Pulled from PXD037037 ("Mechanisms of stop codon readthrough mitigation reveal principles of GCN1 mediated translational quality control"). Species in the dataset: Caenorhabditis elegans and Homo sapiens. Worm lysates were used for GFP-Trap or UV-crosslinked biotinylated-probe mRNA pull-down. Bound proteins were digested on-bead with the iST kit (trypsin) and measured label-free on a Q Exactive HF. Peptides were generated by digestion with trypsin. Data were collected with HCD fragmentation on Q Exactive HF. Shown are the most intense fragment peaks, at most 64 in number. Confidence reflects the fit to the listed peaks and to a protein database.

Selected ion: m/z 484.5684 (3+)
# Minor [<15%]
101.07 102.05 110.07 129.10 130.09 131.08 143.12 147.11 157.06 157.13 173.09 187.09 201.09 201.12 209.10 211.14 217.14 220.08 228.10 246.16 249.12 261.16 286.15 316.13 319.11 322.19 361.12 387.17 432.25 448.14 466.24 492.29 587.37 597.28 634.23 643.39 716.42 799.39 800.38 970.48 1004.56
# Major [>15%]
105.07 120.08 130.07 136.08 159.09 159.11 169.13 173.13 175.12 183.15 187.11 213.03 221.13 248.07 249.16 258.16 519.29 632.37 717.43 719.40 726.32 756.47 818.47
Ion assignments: {"175.12": "y1", "246.16": "y2", "432.25": "y3", "519.29": "y4", "632.37": "y5", "719.40": "y6", "818.47": "y7", "1004.56": "y8", "248.07": "b2", "319.11": "b3", "448.14": "b4", "634.23": "b5", "220.08": "a2", "361.12": "internal-C(+57.02)AE", "387.17": "internal-AEW", "102.05": "Imm-E", "159.09": "Imm-W"}
Top hit: SC(+57.02)AEWVSLSK(+58.01)AR, probability 75%
Observed mass: 1450.683 Da